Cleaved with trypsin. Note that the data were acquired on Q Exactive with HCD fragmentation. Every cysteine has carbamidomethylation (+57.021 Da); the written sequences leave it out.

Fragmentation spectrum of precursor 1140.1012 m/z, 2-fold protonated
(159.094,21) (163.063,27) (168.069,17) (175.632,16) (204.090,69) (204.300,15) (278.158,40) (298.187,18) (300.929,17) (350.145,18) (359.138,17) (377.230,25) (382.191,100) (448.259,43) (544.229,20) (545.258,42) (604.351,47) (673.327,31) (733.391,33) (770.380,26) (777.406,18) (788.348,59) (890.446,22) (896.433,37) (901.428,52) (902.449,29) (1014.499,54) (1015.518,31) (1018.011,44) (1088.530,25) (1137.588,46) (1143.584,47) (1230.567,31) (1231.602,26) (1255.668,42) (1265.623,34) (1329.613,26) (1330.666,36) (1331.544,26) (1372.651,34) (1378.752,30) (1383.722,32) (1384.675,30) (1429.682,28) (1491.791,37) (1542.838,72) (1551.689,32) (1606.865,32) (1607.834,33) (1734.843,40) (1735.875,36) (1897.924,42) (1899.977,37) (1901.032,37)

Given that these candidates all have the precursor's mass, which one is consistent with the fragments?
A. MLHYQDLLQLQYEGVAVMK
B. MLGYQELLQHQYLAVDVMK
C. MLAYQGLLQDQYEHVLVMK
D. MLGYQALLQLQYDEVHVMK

It's A: MLHYQDLLQLQYEGVAVMK.

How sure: secure, 99%
What each peak is:
y2: 278.158
y3: 377.230
b3: 382.191
y4: 448.259
b4: 545.258
y6: 604.351
b5: 673.327
y7: 733.391
b6: 788.348
b7: 901.428
b8: 1014.499
y17++: 1018.011
y10: 1137.588
b10: 1255.668
y12: 1378.752
b11: 1383.722
y14: 1606.865